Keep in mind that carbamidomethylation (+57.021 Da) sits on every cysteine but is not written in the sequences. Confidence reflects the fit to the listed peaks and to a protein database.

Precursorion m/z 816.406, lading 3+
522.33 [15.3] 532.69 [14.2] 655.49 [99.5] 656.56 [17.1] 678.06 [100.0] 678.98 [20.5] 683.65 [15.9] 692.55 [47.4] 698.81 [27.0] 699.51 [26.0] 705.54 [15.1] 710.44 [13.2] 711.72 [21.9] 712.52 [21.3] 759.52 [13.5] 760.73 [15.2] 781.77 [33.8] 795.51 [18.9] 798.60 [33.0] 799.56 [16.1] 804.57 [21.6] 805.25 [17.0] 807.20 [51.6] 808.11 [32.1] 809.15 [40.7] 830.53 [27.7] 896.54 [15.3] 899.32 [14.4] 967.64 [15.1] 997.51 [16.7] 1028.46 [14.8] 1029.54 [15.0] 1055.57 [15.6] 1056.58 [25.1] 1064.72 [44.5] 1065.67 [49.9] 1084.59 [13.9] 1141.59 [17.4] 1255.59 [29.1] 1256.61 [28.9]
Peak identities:
m/z 710.44: y6
m/z 896.54: y8 +SV
m/z 1064.72: y10 +PA
m/z 705.54: y14++
m/z 655.49: b5
m/z 692.55: b13++
m/z 683.65: b13-H2O++
m/z 1084.59: b21-H2O++
m/z 967.64: y9 or b8
m/z 656.56: b5 isotope
Candidate: YHPEQVNVASGNSPASVTFTVSR, probable
Molecular formula: C106H163N31O36
Theoretical neutral mass: 2446.1877 Da
Bond coverage: 5 of 22
Residues the ladder does not order: Y1-Q5, V6-A9, S10-S13, P14-A15, S16-V17, T18-R23

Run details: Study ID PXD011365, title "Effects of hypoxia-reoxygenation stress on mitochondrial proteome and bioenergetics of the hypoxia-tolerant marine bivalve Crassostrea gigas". The sample material stems from Magallana gigas. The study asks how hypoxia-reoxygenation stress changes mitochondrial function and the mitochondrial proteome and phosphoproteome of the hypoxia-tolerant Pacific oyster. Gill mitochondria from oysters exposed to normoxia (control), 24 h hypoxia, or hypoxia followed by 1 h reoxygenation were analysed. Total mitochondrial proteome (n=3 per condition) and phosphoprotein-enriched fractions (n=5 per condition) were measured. The sample: material: gill mitochondria; extract: phosphoprotein-enriched mitochondrial proteins. The proteins underwent trypsin digestion. The fragment scans are low resolution (about ±0.5 m/z).